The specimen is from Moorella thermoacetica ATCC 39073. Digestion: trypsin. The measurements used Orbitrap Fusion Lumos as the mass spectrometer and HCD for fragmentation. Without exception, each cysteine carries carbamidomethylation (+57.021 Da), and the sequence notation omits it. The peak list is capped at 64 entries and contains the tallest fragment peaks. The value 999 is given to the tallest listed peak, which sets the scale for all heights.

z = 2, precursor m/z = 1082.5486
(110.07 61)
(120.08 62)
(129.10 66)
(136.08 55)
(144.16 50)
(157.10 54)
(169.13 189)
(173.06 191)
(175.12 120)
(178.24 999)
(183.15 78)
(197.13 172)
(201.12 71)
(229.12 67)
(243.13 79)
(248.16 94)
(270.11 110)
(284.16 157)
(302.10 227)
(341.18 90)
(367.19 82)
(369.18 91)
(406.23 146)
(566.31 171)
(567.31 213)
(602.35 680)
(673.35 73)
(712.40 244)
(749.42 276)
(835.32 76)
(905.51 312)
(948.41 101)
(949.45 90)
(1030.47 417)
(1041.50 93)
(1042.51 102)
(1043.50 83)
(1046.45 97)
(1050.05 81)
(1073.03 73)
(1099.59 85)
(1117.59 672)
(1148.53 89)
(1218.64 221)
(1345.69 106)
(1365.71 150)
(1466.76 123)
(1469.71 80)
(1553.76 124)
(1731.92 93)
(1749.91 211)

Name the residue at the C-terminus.
Lysine, i.e. K.

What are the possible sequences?
GDELPVSTFTPDGVFPVGTTK
Match probability: 99%

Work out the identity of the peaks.
y6 602.35, y11 1117.59, y9 905.51, y7 749.42, b3 302.10, y12 1218.64, y17 1749.91, b2 173.06, internal PV-28 169.13, internal PV 197.13, internal PVS 284.16, y13 1365.71, y4 406.23, y14 1466.76, internal PDG 270.11, y2 248.16, internal PDGV 369.18, y11-18 1099.59, internal EL 243.13, y1-18 129.10, F immonium 120.08, internal GV 157.10

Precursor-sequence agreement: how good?
m/z calculated: 1082.5441. Resulting error: +4.2 ppm.